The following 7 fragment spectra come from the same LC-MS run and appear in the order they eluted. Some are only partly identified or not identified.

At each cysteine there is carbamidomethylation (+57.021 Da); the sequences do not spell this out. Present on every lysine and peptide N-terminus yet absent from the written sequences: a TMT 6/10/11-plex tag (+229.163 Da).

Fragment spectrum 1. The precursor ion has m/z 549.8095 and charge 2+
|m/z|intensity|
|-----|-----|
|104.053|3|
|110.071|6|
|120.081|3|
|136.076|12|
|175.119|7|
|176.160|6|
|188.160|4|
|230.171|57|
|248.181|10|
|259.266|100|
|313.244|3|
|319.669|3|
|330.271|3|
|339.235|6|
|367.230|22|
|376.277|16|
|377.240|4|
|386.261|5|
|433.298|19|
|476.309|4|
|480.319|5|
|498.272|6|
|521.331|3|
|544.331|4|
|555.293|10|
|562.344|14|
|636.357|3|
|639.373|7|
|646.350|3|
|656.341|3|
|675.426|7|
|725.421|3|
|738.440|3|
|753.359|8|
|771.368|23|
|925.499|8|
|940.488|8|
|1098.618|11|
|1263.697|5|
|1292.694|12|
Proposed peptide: FVYVAN[Deamidated]R [0.70]; or anything else [0.30]
Annotated peaks:
mz,ion
120.081,immonium F
136.076,immonium Y
175.119,y1+
230.171,whole tag
377.240,b1+
476.309,b2+
639.373,b3+
738.440,b4+
1098.618,precursor+

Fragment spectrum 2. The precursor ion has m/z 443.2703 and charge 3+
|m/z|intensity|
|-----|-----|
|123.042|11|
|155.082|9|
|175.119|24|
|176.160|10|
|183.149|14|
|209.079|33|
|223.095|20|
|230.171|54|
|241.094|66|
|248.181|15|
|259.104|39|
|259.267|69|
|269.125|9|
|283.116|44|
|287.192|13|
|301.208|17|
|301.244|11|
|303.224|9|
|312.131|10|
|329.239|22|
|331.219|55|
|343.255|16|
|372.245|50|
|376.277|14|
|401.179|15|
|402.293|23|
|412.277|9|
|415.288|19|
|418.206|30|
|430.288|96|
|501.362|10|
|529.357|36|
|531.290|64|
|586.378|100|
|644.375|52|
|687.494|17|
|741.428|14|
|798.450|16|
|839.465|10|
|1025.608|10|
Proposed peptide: TVVGPLINER isolated at M+1 [0.99]
Modified residues: only the fixed ones; Backbone bonds with an ion: 8 of 9; From protein: Putative aldehyde dehydrogenase AldY (aldY, P94358)
Annotated peaks:
mz,ion
155.082,GP internal
175.119,y1+
230.171,whole tag
303.224,a1+
331.219,b1+
401.179,y3-NH3+
402.293,a2+
412.277,b2-H2O+
418.206,y3+
430.288,b2+
501.362,a3+
529.357,b3+
531.290,y4+
586.378,b4+
644.375,y5+
741.428,y6+
798.450,y7+

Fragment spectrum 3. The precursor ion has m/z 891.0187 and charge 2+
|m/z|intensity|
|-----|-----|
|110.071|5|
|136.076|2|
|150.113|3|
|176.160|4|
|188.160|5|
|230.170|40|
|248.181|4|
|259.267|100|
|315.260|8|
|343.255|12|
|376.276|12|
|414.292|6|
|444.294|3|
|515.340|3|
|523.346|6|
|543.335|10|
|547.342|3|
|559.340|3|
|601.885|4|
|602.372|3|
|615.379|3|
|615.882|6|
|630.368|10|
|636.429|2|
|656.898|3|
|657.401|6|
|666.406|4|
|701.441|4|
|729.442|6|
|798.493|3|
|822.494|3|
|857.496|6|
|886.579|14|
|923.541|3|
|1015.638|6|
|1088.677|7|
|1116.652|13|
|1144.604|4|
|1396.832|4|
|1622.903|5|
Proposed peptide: LAESVQTGEIFK isolated at M+1 [0.99]
Modified residues: only the fixed ones; Backbone bonds with an ion: 10 of 11; From protein: HTH-type transcriptional repressor GbsR (gbsR, P71015)
Annotated peaks:
mz,ion
230.170,whole tag
315.260,a1+
343.255,b1+
376.276,y1+
414.292,b2+
515.340,a3+
523.346,y2+
543.335,b3+
602.372,a4+
630.368,b4+
636.429,y3+
701.441,a5+
729.442,b5+
822.494,y5+
857.496,b6+
923.541,y6+
1144.604,b9+

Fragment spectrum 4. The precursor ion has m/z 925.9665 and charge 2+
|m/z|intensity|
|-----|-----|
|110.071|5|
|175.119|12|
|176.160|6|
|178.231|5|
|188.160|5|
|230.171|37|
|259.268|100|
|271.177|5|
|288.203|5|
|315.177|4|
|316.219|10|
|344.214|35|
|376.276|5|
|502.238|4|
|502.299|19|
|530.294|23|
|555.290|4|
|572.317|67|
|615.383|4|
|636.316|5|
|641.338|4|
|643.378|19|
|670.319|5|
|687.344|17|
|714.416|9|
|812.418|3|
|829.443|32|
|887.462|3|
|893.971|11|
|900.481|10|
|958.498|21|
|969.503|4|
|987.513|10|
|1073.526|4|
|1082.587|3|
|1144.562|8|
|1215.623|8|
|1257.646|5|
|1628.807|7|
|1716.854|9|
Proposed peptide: NWLADASLN[Deamidated]GSGM[Oxidation]LR [0.99]
Modified residues: deamidation on N9 and oxidation on M13; Precursor mass error: -0.6 ppm; Backbone bonds with an ion: 10 of 14; From protein: Probable metallo-hydrolase YqgX (yqgX, P54501)
Annotated peaks:
mz,ion
175.119,y1+
230.171,whole tag
271.177,y2-NH3+
288.203,y2+
316.219,a1+
344.214,b1+
502.299,a2+
530.294,b2+
572.317,y6-CH4SO+
615.383,a3+
636.316,y6+
643.378,b3+
687.344,y7-CH4SO+
714.416,b4+
812.418,b5-NH3+
829.443,b5+
887.462,y9-CH4SO+
893.971,precursor-CH4SO++
900.481,b6+
958.498,y10-CH4SO+
969.503,b7-H2O+
987.513,b7+
1073.526,y11-CH4SO+
1082.587,b8-H2O+
1144.562,y12-CH4SO+
1215.623,b9+
1257.646,y13-CH4SO+

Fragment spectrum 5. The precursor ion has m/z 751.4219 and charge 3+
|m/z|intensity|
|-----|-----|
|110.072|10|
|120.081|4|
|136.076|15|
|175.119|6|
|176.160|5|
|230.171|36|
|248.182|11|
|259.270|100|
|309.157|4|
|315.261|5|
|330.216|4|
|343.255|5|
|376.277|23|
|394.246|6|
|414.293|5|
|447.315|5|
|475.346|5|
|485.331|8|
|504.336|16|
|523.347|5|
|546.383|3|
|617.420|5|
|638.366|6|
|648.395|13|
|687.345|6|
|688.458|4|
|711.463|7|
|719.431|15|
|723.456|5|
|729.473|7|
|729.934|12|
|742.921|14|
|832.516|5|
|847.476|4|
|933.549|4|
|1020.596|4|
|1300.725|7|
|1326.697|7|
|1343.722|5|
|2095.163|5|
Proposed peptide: VIVSTYQAVSGAGN[Deamidated]EAVK [0.80]; or anything else [0.20]
Annotated peaks:
mz,ion
136.076,immonium Y
230.171,whole tag
376.277,y1+
475.346,y2+
546.383,y3+
711.463,b5-H2O+
729.473,b5+
847.476,y6+
1020.596,b7+

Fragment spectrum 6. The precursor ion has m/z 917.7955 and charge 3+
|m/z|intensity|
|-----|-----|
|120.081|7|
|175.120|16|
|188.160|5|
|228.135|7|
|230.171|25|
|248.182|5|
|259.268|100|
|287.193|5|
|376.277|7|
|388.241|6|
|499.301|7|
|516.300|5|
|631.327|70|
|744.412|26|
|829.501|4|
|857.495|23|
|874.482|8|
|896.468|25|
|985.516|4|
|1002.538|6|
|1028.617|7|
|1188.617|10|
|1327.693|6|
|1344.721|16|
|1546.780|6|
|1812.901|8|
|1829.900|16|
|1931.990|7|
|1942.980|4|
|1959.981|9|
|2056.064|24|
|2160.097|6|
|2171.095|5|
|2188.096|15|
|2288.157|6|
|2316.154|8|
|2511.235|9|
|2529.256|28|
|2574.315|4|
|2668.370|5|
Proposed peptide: GTQDILPGESDRWQFVEQIM[Oxidation]R isolated at M+1 [0.80]; or GTQDILPGESDRWQYVEQIMR isolated at M+1 [0.10]
Annotated peaks (best match):
mz,ion
120.081,immonium F
175.120,y1+
230.171,whole tag
287.193,b1+
388.241,b2+
499.301,y4-CH4SO+
516.300,b3+
631.327,b4+
744.412,b5+
829.501,a6+
857.495,b6+
874.482,y7-CH4SO+
1002.538,y8-CH4SO+
1188.617,y9-CH4SO+
1344.721,y10-CH4SO+
1546.780,y12-CH4SO+
1812.901,b14+
1829.900,y15-CH4SO+
1931.990,a15+
1942.980,y16-CH4SO+
1959.981,b15+
2056.064,y17-CH4SO+
2160.097,a17+
2171.095,y18-CH4SO+
2188.096,b17+
2288.157,a18+
2316.154,b18+

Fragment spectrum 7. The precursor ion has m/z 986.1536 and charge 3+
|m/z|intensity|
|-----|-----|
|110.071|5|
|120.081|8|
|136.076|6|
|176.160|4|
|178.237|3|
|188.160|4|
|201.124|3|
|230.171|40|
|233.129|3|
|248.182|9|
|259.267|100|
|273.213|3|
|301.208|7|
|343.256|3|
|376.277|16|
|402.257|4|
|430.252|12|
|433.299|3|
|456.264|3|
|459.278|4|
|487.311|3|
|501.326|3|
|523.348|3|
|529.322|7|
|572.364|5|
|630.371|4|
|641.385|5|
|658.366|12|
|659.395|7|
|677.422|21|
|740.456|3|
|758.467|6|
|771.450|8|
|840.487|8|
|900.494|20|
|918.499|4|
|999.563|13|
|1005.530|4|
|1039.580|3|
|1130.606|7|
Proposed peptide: AASLSVCSFGAQGGM[Oxidation]PTRNEVEELLS isolated at M+1 [0.85]; or anything else [0.15]
Modified residues: oxidation on M15; Backbone bonds with an ion: 7 of 25; From protein: Ribokinase (rbsK, P36945)
Annotated peaks:
mz,ion
120.081,immonium F
201.124,y2-H2O+
230.171,whole tag
273.213,a1+
301.208,b1+
459.278,b3+
572.364,b4+
641.385,b5-H2O+
659.395,b5+
740.456,b6-H2O+
758.467,b6+
900.494,b7-H2O+
918.499,b7+
1005.530,b8+

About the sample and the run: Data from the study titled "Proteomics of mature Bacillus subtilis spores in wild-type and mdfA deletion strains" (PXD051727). In terms of species, the sample is from Bacillus subtilis PY79. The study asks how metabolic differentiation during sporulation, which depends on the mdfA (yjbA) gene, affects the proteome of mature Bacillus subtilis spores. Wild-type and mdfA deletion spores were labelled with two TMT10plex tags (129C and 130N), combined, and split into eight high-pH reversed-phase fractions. The sample: strain: PY79; material: mature spores; extract: high pH reversed-phase peptide fraction; fraction: 4. The sample was digested using trypsin. Analysis was carried out on Orbitrap Fusion.